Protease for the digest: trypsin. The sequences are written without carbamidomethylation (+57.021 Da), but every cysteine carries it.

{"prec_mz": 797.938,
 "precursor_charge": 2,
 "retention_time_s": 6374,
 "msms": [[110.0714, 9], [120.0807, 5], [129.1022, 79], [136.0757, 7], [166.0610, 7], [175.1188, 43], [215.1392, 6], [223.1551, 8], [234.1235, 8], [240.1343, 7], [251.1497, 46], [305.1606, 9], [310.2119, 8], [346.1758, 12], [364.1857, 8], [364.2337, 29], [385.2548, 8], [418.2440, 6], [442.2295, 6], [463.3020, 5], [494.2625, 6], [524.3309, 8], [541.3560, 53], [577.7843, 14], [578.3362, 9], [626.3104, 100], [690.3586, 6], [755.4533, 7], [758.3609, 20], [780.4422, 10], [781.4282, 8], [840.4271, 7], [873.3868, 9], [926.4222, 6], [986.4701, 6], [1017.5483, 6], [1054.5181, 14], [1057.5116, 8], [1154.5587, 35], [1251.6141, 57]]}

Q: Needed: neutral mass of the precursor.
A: The value is 1593.861 Da, the product of (m/z − 1.00728) and 2.

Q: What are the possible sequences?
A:
#1 LHIVDFDVDPLRR (prob. 99%)

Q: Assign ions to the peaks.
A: 175.1188 (y1+ +R); 541.3560 (y4+ +PLR); 755.4533 (y6+ +VD); 1017.5483 (y8+ +FD); 251.1497 (b2+ +LH); 364.2337 (b3+ +I); 463.3020 (b4+ +V); 840.4271 (b7+ +DFD); 1054.5181 (b9+ +VD); 524.3309 (y4-NH3+); 223.1551 (a2+); 110.0714 (immonium H); 120.0807 (immonium F)

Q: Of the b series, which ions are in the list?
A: b2, b3, b4, b7 and b9.

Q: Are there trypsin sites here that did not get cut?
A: 1 (after R12).

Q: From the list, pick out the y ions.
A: y1, y4, y6 and y8.